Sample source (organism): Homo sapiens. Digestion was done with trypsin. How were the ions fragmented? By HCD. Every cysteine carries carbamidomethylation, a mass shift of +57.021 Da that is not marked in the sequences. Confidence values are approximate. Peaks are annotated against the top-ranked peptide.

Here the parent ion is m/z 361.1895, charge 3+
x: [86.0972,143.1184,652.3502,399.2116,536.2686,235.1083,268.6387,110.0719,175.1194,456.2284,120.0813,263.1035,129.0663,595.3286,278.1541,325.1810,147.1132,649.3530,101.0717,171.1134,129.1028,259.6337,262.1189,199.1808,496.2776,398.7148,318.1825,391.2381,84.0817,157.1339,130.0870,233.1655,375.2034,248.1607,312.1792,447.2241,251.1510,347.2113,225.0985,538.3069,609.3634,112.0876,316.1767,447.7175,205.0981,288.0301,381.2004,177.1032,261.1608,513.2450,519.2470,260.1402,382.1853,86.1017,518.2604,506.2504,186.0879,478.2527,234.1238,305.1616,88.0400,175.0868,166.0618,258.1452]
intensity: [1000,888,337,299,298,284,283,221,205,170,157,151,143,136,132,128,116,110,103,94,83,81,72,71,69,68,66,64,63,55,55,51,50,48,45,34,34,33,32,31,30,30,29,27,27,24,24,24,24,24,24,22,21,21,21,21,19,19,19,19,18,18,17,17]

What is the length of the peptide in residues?
9 residues long.

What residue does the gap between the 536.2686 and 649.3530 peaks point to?
The difference is 113.0844, which corresponds to leucine or isoleucine (L/I), residue mass 113.0841.

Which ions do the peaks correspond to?
175.12,y1
312.18,y2
399.21,y3
536.27,y4
268.64,y4^2+
649.35,y5
325.18,y5^2+
398.71,y6^2+
456.23,y7^2+
171.11,b2
381.20,y3-H2O
382.19,y3-NH3
518.26,y4-H2O
519.25,y4-NH3
259.63,y4-H2O^2+
316.18,y5-H2O^2+
447.22,y7-H2O^2+
447.72,y7-NH3^2+
143.12,a2
258.15,a3
225.10,internal HS
233.17,internal FL-CO
235.11,internal DF-CO
251.15,internal LH
261.16,internal FL
263.10,internal DF
513.25,internal DFLH
86.10,immonium L/I
88.04,immonium D
110.07,immonium H
112.09,immonium R-NH3
120.08,immonium F

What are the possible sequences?
* GLDFLHSHR - almost certain

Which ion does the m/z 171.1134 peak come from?
At m/z 171.1134 the ion is b2, which denotes the first 2 residues (GL), charge 1+.